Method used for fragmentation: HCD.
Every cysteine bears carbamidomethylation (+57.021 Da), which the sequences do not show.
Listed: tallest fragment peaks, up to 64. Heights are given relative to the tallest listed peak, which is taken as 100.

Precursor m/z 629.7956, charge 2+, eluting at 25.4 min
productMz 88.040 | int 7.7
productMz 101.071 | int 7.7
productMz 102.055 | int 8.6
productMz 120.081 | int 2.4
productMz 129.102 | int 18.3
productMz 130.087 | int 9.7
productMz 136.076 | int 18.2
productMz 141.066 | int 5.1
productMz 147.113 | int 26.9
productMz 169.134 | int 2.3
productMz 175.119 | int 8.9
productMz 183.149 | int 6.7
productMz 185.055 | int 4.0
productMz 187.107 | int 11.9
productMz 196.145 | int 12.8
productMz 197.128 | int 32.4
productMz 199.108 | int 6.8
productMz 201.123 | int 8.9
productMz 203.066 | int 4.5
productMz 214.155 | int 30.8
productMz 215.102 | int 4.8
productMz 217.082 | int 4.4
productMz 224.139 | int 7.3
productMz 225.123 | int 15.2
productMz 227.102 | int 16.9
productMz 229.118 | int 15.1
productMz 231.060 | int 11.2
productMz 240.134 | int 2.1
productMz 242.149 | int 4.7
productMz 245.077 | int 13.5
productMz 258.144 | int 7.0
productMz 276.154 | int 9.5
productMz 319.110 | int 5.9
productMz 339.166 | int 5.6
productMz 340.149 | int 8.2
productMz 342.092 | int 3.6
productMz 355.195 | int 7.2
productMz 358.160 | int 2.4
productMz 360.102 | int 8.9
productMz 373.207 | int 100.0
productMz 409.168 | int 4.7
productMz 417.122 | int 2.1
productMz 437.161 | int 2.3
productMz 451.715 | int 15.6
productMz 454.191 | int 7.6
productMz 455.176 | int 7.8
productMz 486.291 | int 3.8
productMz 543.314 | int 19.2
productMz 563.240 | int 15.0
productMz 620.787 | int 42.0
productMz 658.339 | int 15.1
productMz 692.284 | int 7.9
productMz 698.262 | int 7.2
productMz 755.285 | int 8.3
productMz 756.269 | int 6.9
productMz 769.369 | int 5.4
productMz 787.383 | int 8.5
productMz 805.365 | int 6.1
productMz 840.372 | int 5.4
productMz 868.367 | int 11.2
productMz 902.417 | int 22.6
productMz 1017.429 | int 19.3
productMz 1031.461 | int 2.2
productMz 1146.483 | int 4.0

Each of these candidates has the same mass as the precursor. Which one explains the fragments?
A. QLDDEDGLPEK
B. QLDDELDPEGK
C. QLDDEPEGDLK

A: QLDDEDGLPEK. The matched b and y ions number 10 for A, 7 for B and 7 for C.

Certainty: near certain, 99%
What each peak is: 88.040 [immonium D], 101.071 [a1], 102.055 [immonium E], 129.102 [y1-H2O], 130.087 [y1-NH3], 147.113 [y1], 199.108 [internal PE-CO], 201.123 [internal LD-CO], 203.066 [internal DD-CO], 214.155 [a2], 217.082 [internal DE-CO], 224.139 [b2-H2O], 225.123 [b2-NH3], 227.102 [internal PE], 229.118 [internal LD], 231.060 [internal DD], 242.149 [b2], 245.077 [internal DE], 258.144 [y2-H2O], 276.154 [y2], 339.166 [b3-H2O], 340.149 [b3-NH3], 342.092 [internal DDE-H2O], 355.195 [y3-H2O], 360.102 [internal DDE], 373.207 [y3], 417.122 [internal DEDG], 454.191 [b4-H2O], 455.176 [b4-NH3], 486.291 [y4], 543.314 [y5], 620.787 [p-H2O 2+], 658.339 [y6], 698.262 [b6-H2O], 755.285 [b7-H2O], 756.269 [b7-NH3], 769.369 [y7-H2O], 787.383 [y7], 868.367 [b8-H2O], 902.417 [y8], 1017.429 [y9]